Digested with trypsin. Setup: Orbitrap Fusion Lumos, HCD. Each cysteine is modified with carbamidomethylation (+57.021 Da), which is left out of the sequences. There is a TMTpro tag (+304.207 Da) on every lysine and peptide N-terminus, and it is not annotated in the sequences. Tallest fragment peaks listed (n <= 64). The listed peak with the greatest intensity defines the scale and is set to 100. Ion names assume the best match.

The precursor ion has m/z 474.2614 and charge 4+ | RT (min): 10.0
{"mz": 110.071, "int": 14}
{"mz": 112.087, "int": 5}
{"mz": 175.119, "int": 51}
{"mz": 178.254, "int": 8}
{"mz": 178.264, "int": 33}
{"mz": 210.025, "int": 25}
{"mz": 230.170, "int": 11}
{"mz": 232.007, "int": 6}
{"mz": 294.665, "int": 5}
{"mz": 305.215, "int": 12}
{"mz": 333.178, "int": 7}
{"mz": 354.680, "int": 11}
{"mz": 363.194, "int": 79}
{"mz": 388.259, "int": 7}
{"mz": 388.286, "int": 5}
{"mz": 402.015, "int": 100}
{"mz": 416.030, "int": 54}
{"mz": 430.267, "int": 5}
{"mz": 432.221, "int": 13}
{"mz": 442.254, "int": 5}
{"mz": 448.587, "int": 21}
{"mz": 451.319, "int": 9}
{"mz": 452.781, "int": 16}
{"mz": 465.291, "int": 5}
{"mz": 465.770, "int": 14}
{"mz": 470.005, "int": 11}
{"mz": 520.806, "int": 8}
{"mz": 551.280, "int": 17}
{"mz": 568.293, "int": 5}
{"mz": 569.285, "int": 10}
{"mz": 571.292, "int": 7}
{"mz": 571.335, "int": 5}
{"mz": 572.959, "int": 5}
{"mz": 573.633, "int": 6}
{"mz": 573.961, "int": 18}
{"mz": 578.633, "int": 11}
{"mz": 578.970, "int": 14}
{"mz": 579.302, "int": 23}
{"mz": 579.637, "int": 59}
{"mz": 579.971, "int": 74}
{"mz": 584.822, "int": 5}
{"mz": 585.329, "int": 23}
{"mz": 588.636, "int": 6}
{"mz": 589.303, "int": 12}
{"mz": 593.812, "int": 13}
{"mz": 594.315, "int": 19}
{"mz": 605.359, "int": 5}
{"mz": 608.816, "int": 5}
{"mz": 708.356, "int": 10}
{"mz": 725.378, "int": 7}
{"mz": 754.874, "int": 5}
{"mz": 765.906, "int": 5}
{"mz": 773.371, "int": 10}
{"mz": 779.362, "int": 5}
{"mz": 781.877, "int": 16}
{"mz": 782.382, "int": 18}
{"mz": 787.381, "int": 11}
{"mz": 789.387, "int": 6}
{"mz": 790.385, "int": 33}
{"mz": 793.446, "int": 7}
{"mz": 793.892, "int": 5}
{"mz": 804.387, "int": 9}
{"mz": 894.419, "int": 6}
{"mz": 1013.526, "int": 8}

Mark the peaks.
y1 +R = 175.119, y3 +QE = 432.221, y4^2 +R = 294.665, y5 +H = 725.378, y5^2 = 363.194, y8^3 +KGE = 448.587, b2 +MD = 551.280, b4^2 +KG = 520.806, b5^2 +E = 585.329, y4-17 = 571.292, y5-17 = 708.356, y5-17^2 = 354.680, y7-17 = 894.419, precursor-17^4 = 470.005, internal DKG = 605.359, immonium H = 110.071, immonium R-17 = 112.087, cleaved tag = 305.215

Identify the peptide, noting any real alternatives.
  MDKGEHRQER, probability 0.99

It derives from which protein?
RNA-binding protein EWS (Ewsr1, Q61545), residues 641 to 650.

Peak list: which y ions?
y1, y3, y4, y5 and y8.

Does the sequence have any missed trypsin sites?
2; cleavage was missed after K3 and R7.